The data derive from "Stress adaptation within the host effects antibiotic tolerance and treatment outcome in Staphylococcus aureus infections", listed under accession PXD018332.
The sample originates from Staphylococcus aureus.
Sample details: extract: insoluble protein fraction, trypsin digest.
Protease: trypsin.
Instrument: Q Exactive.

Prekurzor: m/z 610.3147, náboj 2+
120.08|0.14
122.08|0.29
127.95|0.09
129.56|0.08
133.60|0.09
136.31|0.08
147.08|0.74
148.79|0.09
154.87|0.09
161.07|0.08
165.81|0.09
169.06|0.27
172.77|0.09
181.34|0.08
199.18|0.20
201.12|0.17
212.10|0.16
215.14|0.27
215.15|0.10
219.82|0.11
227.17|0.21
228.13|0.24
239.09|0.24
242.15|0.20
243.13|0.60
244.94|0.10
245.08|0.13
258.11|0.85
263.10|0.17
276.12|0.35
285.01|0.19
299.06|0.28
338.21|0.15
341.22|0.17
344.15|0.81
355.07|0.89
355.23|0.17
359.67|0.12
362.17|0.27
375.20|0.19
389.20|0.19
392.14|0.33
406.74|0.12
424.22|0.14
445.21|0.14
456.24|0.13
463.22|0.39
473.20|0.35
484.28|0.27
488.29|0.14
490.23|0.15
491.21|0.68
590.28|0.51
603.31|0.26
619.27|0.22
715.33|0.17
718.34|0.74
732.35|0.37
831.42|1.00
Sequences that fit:
- VEDFVQLLEGA, 0.99
Theoretical neutral mass: 1218.6132 Da | Residues the ladder does not order: V1-D3, G10-A11
Peak identities: y2 (147.08), y3 (276.12), y4 (389.20), b3 (344.15), b4 (491.21), b5 (590.28), b6 (718.34), b7 (831.42), y3-H2O (258.11), y5-H2O (484.28), b4-H2O (473.20), a2 (201.12), a4 (463.22), internal LL-CO (199.18), internal LE-CO (215.14), internal LL (227.17), internal VQ (228.13), internal QL (242.15), internal LE (243.13), internal ED (245.08), internal DF (263.10), internal VQL (341.22), internal QLL (355.23), internal DFV (362.17), internal FVQ (375.20), internal EDF (392.14), internal FVQL (488.29), internal DFVQ (490.23), Imm-F (120.08)